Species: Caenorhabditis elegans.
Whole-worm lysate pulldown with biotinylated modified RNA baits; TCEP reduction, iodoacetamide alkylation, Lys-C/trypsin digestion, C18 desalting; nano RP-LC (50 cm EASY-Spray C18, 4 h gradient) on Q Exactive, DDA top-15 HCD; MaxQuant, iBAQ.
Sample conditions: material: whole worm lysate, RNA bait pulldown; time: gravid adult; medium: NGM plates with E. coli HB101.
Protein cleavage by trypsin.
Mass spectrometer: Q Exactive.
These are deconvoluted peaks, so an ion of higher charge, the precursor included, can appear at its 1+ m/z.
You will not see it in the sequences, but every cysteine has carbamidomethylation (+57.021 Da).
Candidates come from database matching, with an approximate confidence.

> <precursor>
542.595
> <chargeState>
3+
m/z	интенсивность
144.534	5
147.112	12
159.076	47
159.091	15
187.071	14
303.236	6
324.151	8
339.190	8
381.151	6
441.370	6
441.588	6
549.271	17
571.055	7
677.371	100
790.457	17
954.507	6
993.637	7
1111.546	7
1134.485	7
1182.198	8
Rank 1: DANWDAYLPNYRK
Reliability: 90%
Calculated monoisotopic mass: 1624.7634 Da | Intensity explained: 69% | Cleavages seen: 4 of 12 | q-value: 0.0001 | Protein match: KRR1 small subunit processome component (krr-1, O16311) | Protein's organism: Caenorhabditis elegans | Neutral mass: 1624.763 Da | Residues whose order the peaks leave open: D1-A2, N3-Y7, P9-R12
Assignments: y5 at 677.37; a2 at 159.08; y6 at 790.46; Imm-W at 159.09; b2 at 187.07; y1 at 147.11; y5++ at 339.19